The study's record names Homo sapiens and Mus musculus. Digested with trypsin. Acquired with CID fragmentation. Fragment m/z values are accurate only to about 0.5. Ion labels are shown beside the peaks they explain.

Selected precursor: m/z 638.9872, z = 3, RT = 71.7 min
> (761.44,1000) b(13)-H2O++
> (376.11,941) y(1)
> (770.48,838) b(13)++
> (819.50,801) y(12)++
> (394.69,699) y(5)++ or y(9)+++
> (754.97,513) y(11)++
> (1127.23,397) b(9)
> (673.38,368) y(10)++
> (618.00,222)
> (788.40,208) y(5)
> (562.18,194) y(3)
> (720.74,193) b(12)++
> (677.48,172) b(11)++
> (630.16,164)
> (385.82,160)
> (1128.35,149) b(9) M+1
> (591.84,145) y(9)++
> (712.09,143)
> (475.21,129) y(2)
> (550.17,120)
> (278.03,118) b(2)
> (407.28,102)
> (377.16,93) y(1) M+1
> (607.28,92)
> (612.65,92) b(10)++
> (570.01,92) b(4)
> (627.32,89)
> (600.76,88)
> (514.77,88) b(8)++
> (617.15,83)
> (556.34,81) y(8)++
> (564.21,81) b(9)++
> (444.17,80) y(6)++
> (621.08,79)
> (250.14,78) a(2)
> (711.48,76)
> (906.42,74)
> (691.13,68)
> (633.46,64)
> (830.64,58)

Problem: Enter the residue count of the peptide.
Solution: Residue count: 14.

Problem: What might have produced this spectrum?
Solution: NYEYYASHVPESVK(tmt) (very high, 99%)

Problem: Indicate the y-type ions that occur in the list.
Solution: y1, y2, y3, y5, y6, y8, y9, y10, y11 and y12.

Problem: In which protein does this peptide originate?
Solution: 3'(2'),5'-bisphosphate nucleotidase 1 (Bpnt1, Q9Z0S1, Mus musculus), residues 290 to 303.

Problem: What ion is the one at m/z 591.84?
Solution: Peak m/z 591.84 -> y(9)++: the last 9 residues (ASHVPESVK), charge 2+.